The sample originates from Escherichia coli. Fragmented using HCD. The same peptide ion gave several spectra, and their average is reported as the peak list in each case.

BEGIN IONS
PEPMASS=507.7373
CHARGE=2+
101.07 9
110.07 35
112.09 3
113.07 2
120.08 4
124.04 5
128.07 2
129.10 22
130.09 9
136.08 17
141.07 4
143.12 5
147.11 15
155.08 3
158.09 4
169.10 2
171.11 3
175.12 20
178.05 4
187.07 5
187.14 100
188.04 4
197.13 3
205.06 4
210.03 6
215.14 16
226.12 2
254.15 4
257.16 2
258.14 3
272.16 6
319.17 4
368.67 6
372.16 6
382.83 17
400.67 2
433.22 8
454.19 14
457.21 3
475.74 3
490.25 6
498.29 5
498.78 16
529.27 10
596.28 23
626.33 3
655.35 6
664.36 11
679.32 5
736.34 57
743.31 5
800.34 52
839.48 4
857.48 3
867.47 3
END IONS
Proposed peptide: TLGM[+15.9949]YNSGR (0.99)
Elemental formula: C41H67N13O15S | Theoretical neutral mass: 1013.4600 Da | Intensity explained: 61% | Protein: Beta-barrel assembly-enhancing protease (bepA, P66948) | Location: 281-289 | Species: Escherichia coli | Stretches of unproven order: S7-G8
Ion assignments:
- imm R-NH3, 112.09
- imm Y, 136.08
- int(LG-CO), 143.12
- y1-NH3, 158.09
- int(LG), 171.11
- y1, 175.12
- a2, 187.14
- b2-H2O, 197.13
- int(GM[+15.9949]), 205.06
- b2, 215.14
- b3-H2O, 254.15
- b3, 272.16
- y3, 319.17
- y7-CH4SO++, 368.67
- y6++, 372.16
- y7++, 400.67
- y4, 433.22
- y8++, 457.21
- p-CH4SO++, 475.74
- y5, 596.28
- y6-CH4SO, 679.32
- y7-CH4SO, 736.34
- y6, 743.31
- y7, 800.34